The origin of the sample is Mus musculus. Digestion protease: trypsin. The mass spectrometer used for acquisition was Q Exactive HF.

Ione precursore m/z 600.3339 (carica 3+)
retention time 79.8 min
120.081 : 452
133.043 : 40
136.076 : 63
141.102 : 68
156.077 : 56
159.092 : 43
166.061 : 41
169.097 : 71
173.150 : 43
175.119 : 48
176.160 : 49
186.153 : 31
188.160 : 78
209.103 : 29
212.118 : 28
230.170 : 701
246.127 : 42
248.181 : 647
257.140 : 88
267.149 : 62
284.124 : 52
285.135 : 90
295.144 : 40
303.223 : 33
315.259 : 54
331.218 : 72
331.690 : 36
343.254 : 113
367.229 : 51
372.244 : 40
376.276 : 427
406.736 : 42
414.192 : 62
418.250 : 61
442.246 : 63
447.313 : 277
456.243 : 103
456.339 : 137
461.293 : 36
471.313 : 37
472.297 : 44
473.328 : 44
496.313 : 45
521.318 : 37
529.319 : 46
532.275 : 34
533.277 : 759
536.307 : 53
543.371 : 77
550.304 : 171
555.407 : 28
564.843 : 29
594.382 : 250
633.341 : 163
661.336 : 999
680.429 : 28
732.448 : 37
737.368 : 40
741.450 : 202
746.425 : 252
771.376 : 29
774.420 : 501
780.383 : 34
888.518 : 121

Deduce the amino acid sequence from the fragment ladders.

Precursor neutral mass is 1797.980 Da (m/z 600.3339, charge state 3+).

y ladder (C-terminus first), start = water + proton (19.018):
y1 376.276: +357.258 = K(+229.16)
y2 447.313: +71.037 = A
y3 594.382: +147.069 = F
y4 741.450: +147.068 = F
y5 888.518: +147.068 = F
Remainder from the last y ion to MH+: 910.47 = a gap that this step does not resolve

b series, read from the N-terminus, starting from a proton (1.007):
b1 331.218: +330.211 = T with the terminal +229.16
b2 418.250: +87.032 = S
b3 533.277: +115.027 = D
b4 661.336: +128.059 = Q
b5 774.420: +113.084 = L/I

Given the precursor mass, the b ion at 774.420 and the y ion at 888.518 break bonds that are 137.06 apart: H

The matching peptide is (tmt)-TSDQIHFFFAK(tmt); 1797.982 Da is its calculated mass. Note that the steps do not separate L from I.

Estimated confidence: 99%
Interpreted peaks:
imm F 120.081
whole tag 230.170
internal HF-28 257.140
internal FF-28 267.149
internal HF 285.135
internal FF 295.144
a_1 303.223
b_1 331.218
y_1 376.276
b_2 418.250
y_2 447.313
b_6(2+) 456.243
b_3 533.277
y_3 594.382
a_4 633.341
b_4 661.336
y_4 741.450
a_5 746.425
b_5 774.420
y_5 888.518